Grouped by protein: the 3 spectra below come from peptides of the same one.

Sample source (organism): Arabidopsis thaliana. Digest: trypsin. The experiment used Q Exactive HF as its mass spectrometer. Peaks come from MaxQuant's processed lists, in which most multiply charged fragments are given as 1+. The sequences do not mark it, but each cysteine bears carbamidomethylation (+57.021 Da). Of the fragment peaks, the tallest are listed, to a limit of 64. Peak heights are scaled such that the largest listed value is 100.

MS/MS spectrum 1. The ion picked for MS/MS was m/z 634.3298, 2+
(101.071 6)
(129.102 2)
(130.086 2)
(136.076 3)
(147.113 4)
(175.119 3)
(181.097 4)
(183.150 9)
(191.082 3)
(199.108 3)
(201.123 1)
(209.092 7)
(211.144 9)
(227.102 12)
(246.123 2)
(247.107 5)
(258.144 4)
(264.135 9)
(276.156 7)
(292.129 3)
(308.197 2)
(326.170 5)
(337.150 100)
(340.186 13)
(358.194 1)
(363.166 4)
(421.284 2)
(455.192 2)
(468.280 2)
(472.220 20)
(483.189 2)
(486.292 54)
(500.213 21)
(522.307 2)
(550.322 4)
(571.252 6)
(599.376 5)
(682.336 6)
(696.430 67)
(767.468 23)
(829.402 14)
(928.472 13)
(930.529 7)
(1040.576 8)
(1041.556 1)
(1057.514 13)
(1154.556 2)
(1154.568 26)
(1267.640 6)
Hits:
#1 LPEVFCLAYR (confident, 99%)
Fragment ions: immonium Y at 136.076, y1 at 175.119, a2 at 183.150, b2 at 211.144, int(PEV) at 326.170, b3 at 340.186, y4 at 522.307, y5 at 682.336, y6 at 829.402, y7 at 928.472, y8 at 1057.514, y9 at 1154.568

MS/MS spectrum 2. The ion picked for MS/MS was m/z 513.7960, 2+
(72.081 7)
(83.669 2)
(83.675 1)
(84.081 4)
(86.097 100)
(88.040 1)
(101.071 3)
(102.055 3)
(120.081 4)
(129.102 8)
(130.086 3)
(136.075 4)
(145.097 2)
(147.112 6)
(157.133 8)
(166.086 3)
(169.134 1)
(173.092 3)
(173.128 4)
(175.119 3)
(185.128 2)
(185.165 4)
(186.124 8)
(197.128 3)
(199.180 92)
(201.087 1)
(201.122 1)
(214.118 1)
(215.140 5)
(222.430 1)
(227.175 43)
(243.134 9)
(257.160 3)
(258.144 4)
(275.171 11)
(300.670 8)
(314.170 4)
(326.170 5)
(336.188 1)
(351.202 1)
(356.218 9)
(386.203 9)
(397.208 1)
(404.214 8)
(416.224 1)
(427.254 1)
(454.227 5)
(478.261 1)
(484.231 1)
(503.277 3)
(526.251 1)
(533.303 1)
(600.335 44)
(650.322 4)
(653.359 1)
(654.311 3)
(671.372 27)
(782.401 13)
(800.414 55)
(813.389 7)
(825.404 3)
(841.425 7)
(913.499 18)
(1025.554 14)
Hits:
#1 ILEAPVEQK (confident, 99%)
Fragment ions: immonium V at 72.081, immonium K-NH3 at 84.081, immonium L/I at 86.097, immonium Q at 101.071, immonium E at 102.055, y1-H2O at 129.102, y1-NH3 at 130.086, y1 at 147.112, int(PV-CO) at 169.134, int(EA-CO) at 173.092, int(PV) at 197.128, a2 at 199.180, int(EA) at 201.087, int(LE-CO) at 215.140, b2 at 227.175, int(LE) at 243.134, y2-H2O at 257.160, y2-NH3 at 258.144, y2 at 275.171, y5++ at 300.670, int(LEA) at 314.170, int(PVE) at 326.170, y6++ at 336.188, b3 at 356.218, y3-H2O at 386.203, int(EAPV) at 397.208, y3 at 404.214, b4 at 427.254, int(PVEQ) at 454.227, y4 at 503.277, y5 at 600.335, y6-H2O at 653.359, y6 at 671.372, y7-H2O at 782.401, y7 at 800.414, y8 at 913.499

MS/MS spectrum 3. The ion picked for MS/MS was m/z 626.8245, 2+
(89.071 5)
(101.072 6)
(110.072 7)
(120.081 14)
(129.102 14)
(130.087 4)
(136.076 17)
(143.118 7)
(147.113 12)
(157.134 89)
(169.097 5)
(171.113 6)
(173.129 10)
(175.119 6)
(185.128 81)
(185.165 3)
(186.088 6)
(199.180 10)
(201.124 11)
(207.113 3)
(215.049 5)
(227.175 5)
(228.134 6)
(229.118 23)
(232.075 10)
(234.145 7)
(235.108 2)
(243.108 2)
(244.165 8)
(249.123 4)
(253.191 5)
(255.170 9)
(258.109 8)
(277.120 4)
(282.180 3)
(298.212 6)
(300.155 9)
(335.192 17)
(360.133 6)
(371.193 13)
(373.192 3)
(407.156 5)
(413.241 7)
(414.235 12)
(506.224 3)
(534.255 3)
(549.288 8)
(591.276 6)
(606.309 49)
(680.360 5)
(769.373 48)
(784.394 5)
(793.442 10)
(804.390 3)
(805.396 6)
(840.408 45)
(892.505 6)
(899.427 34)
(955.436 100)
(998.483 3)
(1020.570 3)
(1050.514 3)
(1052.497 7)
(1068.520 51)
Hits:
#1 ALIDAYGVDTSK (confident, 99%)
Fragment ions: y1-H2O at 129.102, y1-NH3 at 130.087, immonium Y at 136.076, y1 at 147.113, a2 at 157.134, b2 at 185.128, int(LI-CO) at 199.180, int(ID-CO) at 201.124, int(AY-CO) at 207.113, int(LI) at 227.175, int(ID) at 229.118, y2 at 234.145, int(AY) at 235.108, b3 at 298.212, int(IDA) at 300.155, y3 at 335.192, int(DAYG) at 407.156, b4 at 413.241, y5 at 549.288, y6 at 606.309, y7 at 769.373, y8 at 840.408, y9 at 955.436, y10-H2O at 1050.514, y10 at 1068.520

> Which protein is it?
Polyadenylation and cleavage factor homolog 4 (PCFS4, Q0WPF2).

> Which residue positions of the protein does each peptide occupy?
ILEAPVEQK (109-117), LPEVFCLAYR (143-152), ALIDAYGVDTSK (314-325).

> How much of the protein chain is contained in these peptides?
Residues covered: 31; residues in the protein: 808; coverage: 4%.